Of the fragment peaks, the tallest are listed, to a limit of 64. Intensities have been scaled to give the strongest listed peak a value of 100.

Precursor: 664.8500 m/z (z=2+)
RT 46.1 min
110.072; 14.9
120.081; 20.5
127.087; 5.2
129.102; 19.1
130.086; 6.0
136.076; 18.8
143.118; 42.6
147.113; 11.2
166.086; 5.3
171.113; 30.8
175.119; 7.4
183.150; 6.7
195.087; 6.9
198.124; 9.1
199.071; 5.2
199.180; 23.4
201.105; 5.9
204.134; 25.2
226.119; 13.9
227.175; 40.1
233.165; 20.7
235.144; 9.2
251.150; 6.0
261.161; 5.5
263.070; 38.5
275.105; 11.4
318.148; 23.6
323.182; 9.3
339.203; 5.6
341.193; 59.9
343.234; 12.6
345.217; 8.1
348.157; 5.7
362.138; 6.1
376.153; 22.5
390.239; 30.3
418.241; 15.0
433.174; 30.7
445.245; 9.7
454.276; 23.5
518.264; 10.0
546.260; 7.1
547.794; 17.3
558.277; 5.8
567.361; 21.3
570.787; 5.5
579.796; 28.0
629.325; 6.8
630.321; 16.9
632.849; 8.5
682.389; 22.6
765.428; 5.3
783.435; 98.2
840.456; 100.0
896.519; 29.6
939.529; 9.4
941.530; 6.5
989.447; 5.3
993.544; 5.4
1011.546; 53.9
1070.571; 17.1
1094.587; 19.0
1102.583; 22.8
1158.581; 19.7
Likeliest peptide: AVM[Oxidation]DITDIIHGK
Conf.: 99%
Protein match: Dedicator of cytokinesis protein 5 (DOCK5, Q9H7D0)
Protein positions: 325-336
Organism: Homo sapiens
Precursor neutral mass: 1327.685 Da
Assignments: {"immonium H": 110.072, "y1-H2O": 129.102, "y1-NH3": 130.086, "a2": 143.118, "y1": 147.113, "b2": 171.113, "internal HG": 195.087, "internal II-CO": 199.180, "y2": 204.134, "internal II": 227.175, "internal IH": 251.150, "internal M[Oxidation]D": 263.070, "b3": 318.148, "y3-H2O": 323.182, "y3": 341.193, "internal VM[Oxidation]D": 362.138, "internal M[Oxidation]DI": 376.153, "b4": 433.174, "y4": 454.276, "a5": 518.264, "b5": 546.260, "y10-CH4SO++": 547.794, "y5": 567.361, "y10-H2O++": 570.787, "y10++": 579.796, "y11++": 629.325, "precursor-CH4SO++": 632.849, "y6": 682.389, "y7-H2O": 765.428, "y7": 783.435, "y8": 896.519, "y9-H2O": 993.544, "y9": 1011.546, "y10-CH4SO": 1094.587, "y10": 1158.581}

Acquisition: Sample: Homo sapiens. Ions fragmented via HCD.